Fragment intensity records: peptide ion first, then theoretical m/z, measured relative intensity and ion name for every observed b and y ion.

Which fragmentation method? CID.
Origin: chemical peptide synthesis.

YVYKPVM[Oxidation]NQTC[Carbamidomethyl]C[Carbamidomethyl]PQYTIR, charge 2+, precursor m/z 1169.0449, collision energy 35
1783.792	100.0 <y14>
956.447	54.1 <y15++>
1037.979	40.6 <y16++>
1785.776	40.6 <b14>
777.425	35.1 <y6>
937.456	24.3 <y7>
1097.487	21.6 <y8>
1198.534	21.6 <y9>
1440.636	21.6 <y11>
892.400	13.5 <y14++>
750.419	10.8 <b6>
1326.593	10.8 <y10>
389.251	8.1 <y3>
426.202	8.1 <b3>
552.314	8.1 <y4>
893.391	8.1 <b14++>
1139.555	8.1 <b9>
1560.664	8.1 <b12>
1587.671	8.1 <y12>
554.297	5.4 <b4>
897.454	5.4 <b7>
1011.497	5.4 <b8>
1686.740	5.4 <y13>
651.350	2.7 <b5>
1087.513	2.7 <y17++>

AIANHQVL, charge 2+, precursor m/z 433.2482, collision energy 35
734.394	100.0 <b7>
681.368	87.0 <y6>
367.701	83.0 <b7++>
185.128	29.0 <b2>
359.229	27.0 <y3>
132.102	17.0 <y1>
610.331	10.0 <y5>
635.326	9.0 <b6>
341.188	7.0 <y6++>
231.170	6.0 <y2>
318.167	5.0 <b6++>
256.166	4.0 <b3>
397.730	4.0 <y7++>
496.288	3.0 <y4>
370.208	2.0 <b4>
305.669	1.0 <y5++>
507.267	1.0 <b5>

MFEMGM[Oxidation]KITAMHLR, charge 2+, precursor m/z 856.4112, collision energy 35
652.835	100.0 <y11++>
728.387	83.3 <y6>
841.471	83.3 <y7>
969.566	66.7 <y8>
717.357	50.0 <y12++>
1173.623	50.0 <y10>
408.159	33.3 <b3>
425.262	33.3 <y3>
596.221	33.3 <b5>
743.256	33.3 <b6>
556.302	16.7 <y4>
587.315	16.7 <y10++>
627.340	16.7 <y5>
790.891	16.7 <y13++>
1116.602	16.7 <y9>
1304.664	16.7 <y11>
1537.703	16.7 <b13>

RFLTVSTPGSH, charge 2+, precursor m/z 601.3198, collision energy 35
805.457	100.0 <b7>
1046.563	93.3 <b10>
397.183	71.1 <y4>
518.309	40.0 <b4>
585.263	33.3 <y6>
617.377	22.2 <b5>
959.531	17.8 <b9>
1045.531	16.7 <y10>
704.409	13.3 <b6>
243.109	8.9 <y2>
498.231	8.9 <y5>
300.130	6.7 <y3>
523.269	6.7 <y10++>
785.379	6.7 <y8>
480.269	5.6 <b9++>
523.785	5.6 <b10++>
417.261	4.4 <b3>
451.758	4.4 <b8++>
684.331	4.4 <y7>
902.509	4.4 <b8>
403.232	3.3 <b7++>
342.669	2.2 <y7++>
352.708	2.2 <b6++>
449.735	2.2 <y9++>
898.463	2.2 <y9>

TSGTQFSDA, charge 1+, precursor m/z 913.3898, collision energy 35
824.342	100.0 <b8>
622.283	37.0 <b6>
475.215	24.0 <b5>
725.310	22.0 <y7>
709.315	18.0 <b7>
567.241	16.0 <y5>
439.182	11.0 <y4>
668.289	7.0 <y6>
347.156	3.0 <b4>
812.342	3.0 <y8>

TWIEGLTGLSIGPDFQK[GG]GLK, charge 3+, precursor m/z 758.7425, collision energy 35
994.047	100.0 <y18++>
937.505	47.0 <y17++>
872.983	32.0 <y16++>
288.134	26.0 <b2>
737.407	16.0 <y13++>
787.930	16.0 <y14++>
1103.584	13.0 <y9>
652.354	10.0 <y11++>
844.473	10.0 <y15++>
260.197	9.0 <y2>
552.296	8.0 <y9++>
1046.563	8.0 <y8>
608.838	7.0 <y10++>
700.366	7.0 <b6>
401.218	6.0 <b3>
530.261	6.0 <b4>
708.896	6.0 <y12++>
523.785	5.0 <y8++>
801.414	4.0 <b7>
949.510	4.0 <y7>
559.356	3.0 <y4>
587.282	3.0 <b5>
971.520	3.0 <b9>
1008.015	3.0 <b18++>
687.415	2.0 <y5>
834.483	2.0 <y6>
858.436	2.0 <b8>
979.505	2.0 <b17++>
1058.552	2.0 <b10>
1064.557	2.0 <b19++>
1216.668	2.0 <y10>
1303.700	2.0 <y11>
317.218	1.0 <y3>
417.745	1.0 <y6++>
1087.086	1.0 <y19++>

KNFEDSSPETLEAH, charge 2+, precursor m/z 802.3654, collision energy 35
1448.654	100.0 <b13>
970.448	82.0 <y9>
1085.475	54.0 <y10>
1377.617	52.0 <b12>
634.283	51.0 <b5>
1475.629	40.0 <y13>
570.288	39.0 <y5>
883.416	38.0 <y8>
1361.586	36.0 <y12>
1248.574	29.0 <b11>
1214.517	28.0 <y11>
1034.443	24.0 <b9>
1135.490	17.0 <b10>
356.156	16.0 <y3>
808.347	16.0 <b7>
721.315	14.0 <b6>
469.241	11.0 <y4>
519.256	9.0 <b4>
724.831	8.0 <b13++>
738.318	8.0 <y13++>
796.384	8.0 <y7>
689.312	7.0 <b12++>
227.114	6.0 <y2>
624.791	5.0 <b11++>
699.331	5.0 <y6>
390.214	4.0 <b3>
681.296	4.0 <y12++>
243.145	3.0 <b2>
607.762	3.0 <y11++>
442.211	2.0 <y8++>
485.727	2.0 <y9++>
568.249	2.0 <b10++>
905.400	2.0 <b8>
398.695	1.0 <y7++>